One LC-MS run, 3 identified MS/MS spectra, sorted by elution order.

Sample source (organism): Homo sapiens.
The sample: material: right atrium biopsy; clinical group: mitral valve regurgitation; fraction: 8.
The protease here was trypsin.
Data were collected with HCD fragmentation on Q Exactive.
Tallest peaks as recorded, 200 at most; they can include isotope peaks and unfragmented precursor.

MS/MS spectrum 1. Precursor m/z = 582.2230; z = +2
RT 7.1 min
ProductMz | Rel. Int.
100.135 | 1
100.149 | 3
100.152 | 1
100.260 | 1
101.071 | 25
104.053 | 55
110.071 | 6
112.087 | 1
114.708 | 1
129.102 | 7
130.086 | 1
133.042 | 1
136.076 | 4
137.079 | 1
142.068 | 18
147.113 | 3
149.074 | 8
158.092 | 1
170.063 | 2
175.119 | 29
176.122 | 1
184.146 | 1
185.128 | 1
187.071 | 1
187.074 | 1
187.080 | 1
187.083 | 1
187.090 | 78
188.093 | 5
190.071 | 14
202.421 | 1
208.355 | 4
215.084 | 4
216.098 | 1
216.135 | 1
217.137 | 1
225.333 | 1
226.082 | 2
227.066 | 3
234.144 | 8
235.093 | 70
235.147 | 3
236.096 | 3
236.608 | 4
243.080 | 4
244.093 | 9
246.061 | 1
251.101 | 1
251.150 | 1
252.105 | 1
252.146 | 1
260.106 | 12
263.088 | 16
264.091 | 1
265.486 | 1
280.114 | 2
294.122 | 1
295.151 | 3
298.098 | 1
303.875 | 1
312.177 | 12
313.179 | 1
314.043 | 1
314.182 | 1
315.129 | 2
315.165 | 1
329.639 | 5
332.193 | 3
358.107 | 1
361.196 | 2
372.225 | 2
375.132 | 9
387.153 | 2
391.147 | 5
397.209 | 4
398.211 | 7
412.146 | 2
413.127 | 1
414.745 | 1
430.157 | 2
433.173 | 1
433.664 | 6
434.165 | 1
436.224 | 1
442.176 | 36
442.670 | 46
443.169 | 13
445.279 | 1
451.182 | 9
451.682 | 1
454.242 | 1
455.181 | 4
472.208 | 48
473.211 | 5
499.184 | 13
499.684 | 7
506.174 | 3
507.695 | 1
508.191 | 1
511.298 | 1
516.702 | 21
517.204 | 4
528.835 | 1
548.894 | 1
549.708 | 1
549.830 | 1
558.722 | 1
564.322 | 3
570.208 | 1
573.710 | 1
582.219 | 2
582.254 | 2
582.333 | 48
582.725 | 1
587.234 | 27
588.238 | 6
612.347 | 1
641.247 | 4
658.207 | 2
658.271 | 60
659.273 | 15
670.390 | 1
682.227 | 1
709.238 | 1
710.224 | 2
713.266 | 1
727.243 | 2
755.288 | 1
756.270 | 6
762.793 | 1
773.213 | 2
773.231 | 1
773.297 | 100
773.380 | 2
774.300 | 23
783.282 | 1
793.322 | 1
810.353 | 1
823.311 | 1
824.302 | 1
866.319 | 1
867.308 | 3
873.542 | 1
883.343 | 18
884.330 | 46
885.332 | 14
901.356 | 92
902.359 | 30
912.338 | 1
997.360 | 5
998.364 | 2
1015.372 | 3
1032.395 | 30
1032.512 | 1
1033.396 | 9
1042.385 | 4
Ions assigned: 175.119: y1, 312.177: y2, 472.208: y3, 587.234: y4, 294.122: y4(2+), 658.271: y5, 329.639: y5(2+), 773.297: y6, 387.153: y6(2+), 901.356: y7, 451.182: y7(2+), 1032.395: y8, 516.702: y8(2+), 263.088: b2, 391.147: b3, 506.174: b4, 158.092: y1-17, 295.151: y2-17, 455.181: y3-17, 570.208: y4-17, 641.247: y5-17, 755.288: y6-18, 756.270: y6-17, 883.343: y7-18, 884.330: y7-17, 442.176: y7-18(2+), 442.670: y7-17(2+), 1015.372: y8-17, 507.695: y8-18(2+), 508.191: y8-17(2+), 235.093: a2, 573.710: p-17(2+), 582.219: p(2+), 187.071: internal DA, 216.098: internal QD-28, 244.093: internal QD, 260.106: internal MQ, 298.098: internal C[+57.0215]H, 315.129: internal QDA, 375.132: internal MQD, 430.157: internal QDAD, 101.071: imm Q, 104.053: imm M, 110.071: imm H, 112.087: imm R-17, 133.042: imm C(cam), 176.122: y1+i, 236.096: a2+i, 264.091: b2+i, 313.179: y2+i, 443.169: y7-17(2+)+i, 451.682: y7(2+)+i, 473.211: y3+i, 517.204: y8(2+)+i, 582.725: p(2+)+i, 588.238: y4+i, 659.273: y5+i, 774.300: y6+i, 885.332: y7-17+i, 902.359: y7+i, 1033.396: y8+i
Potential peptides:
1. MMQDADC[+57.0215]HR	very high
Bonds covered: 8 of 8 | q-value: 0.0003

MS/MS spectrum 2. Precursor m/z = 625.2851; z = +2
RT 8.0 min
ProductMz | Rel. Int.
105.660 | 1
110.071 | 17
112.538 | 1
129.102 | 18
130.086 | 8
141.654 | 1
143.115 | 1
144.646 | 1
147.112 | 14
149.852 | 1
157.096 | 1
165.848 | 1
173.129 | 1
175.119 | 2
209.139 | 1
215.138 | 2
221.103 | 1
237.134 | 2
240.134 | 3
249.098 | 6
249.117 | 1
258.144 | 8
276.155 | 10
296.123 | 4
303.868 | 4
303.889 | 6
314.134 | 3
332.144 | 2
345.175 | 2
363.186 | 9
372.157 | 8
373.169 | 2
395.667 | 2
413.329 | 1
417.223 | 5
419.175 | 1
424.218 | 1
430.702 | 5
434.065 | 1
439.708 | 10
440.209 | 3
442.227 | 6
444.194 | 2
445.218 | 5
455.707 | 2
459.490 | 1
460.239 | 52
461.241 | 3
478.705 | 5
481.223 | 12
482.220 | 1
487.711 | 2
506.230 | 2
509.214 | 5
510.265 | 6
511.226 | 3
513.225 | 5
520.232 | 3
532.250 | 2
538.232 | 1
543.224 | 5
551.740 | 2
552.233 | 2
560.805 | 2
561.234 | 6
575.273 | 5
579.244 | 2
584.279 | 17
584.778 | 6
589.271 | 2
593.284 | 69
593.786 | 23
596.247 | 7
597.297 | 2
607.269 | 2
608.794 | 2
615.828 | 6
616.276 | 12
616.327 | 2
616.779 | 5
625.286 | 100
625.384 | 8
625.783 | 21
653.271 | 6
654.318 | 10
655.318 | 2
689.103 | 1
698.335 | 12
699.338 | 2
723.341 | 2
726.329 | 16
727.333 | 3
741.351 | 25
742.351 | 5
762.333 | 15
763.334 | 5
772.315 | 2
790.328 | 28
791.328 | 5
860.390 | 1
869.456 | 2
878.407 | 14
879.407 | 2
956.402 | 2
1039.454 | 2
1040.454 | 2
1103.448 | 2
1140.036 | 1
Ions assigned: 147.112: y1, 276.155: y2, 363.186: y3, 460.239: y4, 597.297: y5, 654.318: y6, 741.351: y7, 878.407: y8, 439.708: y8(2+), 513.225: y9(2+), 372.157: b3, 509.214: b4, 596.247: b5, 653.271: b6, 790.328: b7, 395.667: b7(2+), 444.194: b8(2+), 487.711: b9(2+), 1103.448: b10, 552.233: b10(2+), 129.102: y1-18, 130.086: y1-17, 258.144: y2-18, 345.175: y3-18, 442.227: y4-18, 723.341: y7-18, 860.390: y8-18, 430.702: y8-18(2+), 445.218: b4-64, 532.250: b5-64, 589.271: b6-64, 726.329: b7-64, 772.315: b7-18, 956.402: b9-18, 478.705: b9-18(2+), 1039.454: b10-64, 543.224: b10-18(2+), 481.223: a4, 762.333: a7, 593.284: p-64(2+), 616.276: p-18(2+), 625.286: p(2+), 296.123: internal PSE-18, 314.134: internal PSE, 419.175: internal HSGH, 110.071: imm H, 440.209: y8(2+)+i, 461.241: y4+i, 593.786: p-64(2+)+i, 616.779: p-18(2+)+i, 625.783: p(2+)+i, 655.318: y6+i, 727.333: b7-64+i, 742.351: y7+i, 763.334: a7+i, 791.328: b7+i, 879.407: y8+i, 1040.454: b10-64+i
Potential peptides:
1. [-17.0265]-QLM[+15.9949]HSGHPSEK	very high
Bonds covered: 9 of 10 | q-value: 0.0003

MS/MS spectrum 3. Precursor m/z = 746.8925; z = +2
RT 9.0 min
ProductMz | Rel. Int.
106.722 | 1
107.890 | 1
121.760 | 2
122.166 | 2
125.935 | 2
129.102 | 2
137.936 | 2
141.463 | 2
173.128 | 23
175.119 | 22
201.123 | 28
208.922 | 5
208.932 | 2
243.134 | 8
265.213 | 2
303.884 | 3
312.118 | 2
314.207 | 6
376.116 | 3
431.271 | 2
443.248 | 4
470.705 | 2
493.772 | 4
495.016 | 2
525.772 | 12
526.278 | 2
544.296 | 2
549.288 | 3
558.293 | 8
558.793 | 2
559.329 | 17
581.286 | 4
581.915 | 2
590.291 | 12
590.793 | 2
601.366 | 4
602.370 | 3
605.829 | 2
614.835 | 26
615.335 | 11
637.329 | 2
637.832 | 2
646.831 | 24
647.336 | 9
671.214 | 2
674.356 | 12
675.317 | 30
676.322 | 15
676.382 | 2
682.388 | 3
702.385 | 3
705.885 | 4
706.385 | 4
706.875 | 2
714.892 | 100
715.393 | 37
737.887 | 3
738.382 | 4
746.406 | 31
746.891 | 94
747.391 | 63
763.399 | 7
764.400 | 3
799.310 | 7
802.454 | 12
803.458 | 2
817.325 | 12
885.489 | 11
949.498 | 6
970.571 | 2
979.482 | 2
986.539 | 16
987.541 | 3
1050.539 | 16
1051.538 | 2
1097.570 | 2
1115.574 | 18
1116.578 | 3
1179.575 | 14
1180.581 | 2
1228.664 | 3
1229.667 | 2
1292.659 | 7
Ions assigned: 175.119: y1, 431.271: y3, 559.329: y4, 674.356: y5, 802.454: y6, 1050.539: y8, 525.772: y8(2+), 1179.575: y9, 590.291: y9(2+), 1292.659: y10, 646.831: y10(2+), 201.123: b2, 314.207: b3, 443.248: b4, 544.296: b5, 885.489: y7-64, 986.539: y8-64, 493.772: y8-64(2+), 1115.574: y9-64, 558.293: y9-64(2+), 581.286: y9-18(2+), 1228.664: y10-64, 614.835: y10-64(2+), 173.128: a2, 714.892: p-64(2+), 737.887: p-18(2+), 738.382: p-17(2+), 746.891: p(2+), 243.134: internal IE, 526.278: y8(2+)+i, 558.793: y9-64(2+)+i, 590.793: y9(2+)+i, 615.335: y10-64(2+)+i, 647.336: y10(2+)+i, 715.393: p-64(2+)+i, 747.391: p(2+)+i, 803.458: y6+i, 987.541: y8-64+i, 1051.538: y8+i, 1116.578: y9-64+i, 1180.581: y9+i, 1229.667: y10-64+i
Potential peptides:
1. SIIETM[+15.9949]KDQQKR	very high
Bonds covered: 9 of 11 | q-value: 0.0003